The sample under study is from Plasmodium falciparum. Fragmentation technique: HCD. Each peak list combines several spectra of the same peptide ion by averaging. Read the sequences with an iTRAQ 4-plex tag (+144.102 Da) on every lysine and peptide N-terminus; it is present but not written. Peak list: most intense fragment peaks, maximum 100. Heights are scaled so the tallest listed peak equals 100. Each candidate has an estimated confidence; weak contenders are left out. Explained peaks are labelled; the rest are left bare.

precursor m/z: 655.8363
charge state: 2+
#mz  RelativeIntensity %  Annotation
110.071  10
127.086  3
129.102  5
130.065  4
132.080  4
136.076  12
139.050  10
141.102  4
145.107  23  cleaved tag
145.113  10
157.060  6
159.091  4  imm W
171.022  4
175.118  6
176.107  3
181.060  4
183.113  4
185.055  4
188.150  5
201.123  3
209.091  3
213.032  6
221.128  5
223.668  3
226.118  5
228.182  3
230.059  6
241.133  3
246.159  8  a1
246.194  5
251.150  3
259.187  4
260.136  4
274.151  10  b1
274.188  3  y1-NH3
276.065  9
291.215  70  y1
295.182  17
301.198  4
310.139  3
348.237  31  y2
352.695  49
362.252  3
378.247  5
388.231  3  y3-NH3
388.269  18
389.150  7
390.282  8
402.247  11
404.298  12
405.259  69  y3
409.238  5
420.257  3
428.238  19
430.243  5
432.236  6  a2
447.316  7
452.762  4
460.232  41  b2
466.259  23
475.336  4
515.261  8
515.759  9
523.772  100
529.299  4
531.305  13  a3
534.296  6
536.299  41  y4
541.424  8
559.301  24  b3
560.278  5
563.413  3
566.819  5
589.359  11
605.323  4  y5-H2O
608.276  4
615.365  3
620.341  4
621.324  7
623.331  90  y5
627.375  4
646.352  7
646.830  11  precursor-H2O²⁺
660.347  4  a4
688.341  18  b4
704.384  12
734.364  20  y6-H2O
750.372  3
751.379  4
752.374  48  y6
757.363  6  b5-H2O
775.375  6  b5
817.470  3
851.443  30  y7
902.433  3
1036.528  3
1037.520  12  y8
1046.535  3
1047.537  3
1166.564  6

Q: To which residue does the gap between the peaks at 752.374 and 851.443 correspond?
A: Gap of 99.069 observed, consistent with residue mass 99.068 for valine (V).

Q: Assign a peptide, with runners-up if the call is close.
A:
  EWVESMGGK, 0.99

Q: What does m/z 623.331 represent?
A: For m/z 623.331, the assignment is y5: the last 5 residues (SMGGK), charge 1+.

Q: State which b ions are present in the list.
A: b1, b2, b3, b4 and b5.

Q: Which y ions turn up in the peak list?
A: y1, y2, y3, y4, y5, y6, y7 and y8.